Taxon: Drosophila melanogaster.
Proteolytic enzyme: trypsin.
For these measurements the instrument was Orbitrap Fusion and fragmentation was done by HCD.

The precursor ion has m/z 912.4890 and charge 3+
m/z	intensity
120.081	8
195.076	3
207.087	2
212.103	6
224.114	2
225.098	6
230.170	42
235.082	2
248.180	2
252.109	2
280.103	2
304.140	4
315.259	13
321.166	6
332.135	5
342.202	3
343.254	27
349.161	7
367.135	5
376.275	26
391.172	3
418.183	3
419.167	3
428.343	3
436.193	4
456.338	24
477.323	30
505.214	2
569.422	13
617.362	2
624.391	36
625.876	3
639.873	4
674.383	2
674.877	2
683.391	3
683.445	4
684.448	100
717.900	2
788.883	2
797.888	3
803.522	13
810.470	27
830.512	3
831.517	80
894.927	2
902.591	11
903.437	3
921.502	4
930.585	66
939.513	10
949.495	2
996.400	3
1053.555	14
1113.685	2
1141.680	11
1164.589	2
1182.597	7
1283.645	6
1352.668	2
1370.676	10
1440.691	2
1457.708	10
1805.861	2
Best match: [+229.1629]-IILDFVPNHSSTENEWFTK[+229.1629] (very high, 99%)
Elemental formula: C121[13C]8H193N27[15N]2O36 | Theoretical neutral mass: 2734.4372 Da | Mass error: +2.9 ppm | Protein match: Maltase A1 (Mal-A1, P07190) | Protein positions: 112-130 | Stretches of unproven order: P7-N8
Ion assignments:
y1: 376.275
y2: 477.323
y3: 624.391
y4: 810.470
y5: 939.513
y6: 1053.555
y7: 1182.597
y8: 1283.645
y9: 1370.676
y10: 1457.708
y11++: 797.888
y13: 1805.861
y13++: 903.437
b1: 343.254
b2: 456.338
b3: 569.422
b4: 684.448
b5: 831.517
b6: 930.585
b8: 1141.680
b9++: 639.873
b10++: 683.391
y5-H2O: 921.502
y7-H2O: 1164.589
y9-H2O: 1352.668
y10-NH3: 1440.691
y11-H2O++: 788.883
y13-NH3++: 894.927
b10-H2O++: 674.383
b10-NH3++: 674.877
b11-H2O++: 717.900
a1: 315.259
a2: 428.343
a5: 803.522
a6: 902.591
a8: 1113.685
internal HS-H2O: 207.087
internal PN: 212.103
internal NH-CO: 224.114
internal HS: 225.098
internal NH: 252.109
internal ILD: 342.202
internal PNH: 349.161
internal PNHS: 436.193
F immonium: 120.081
tag ion: 230.170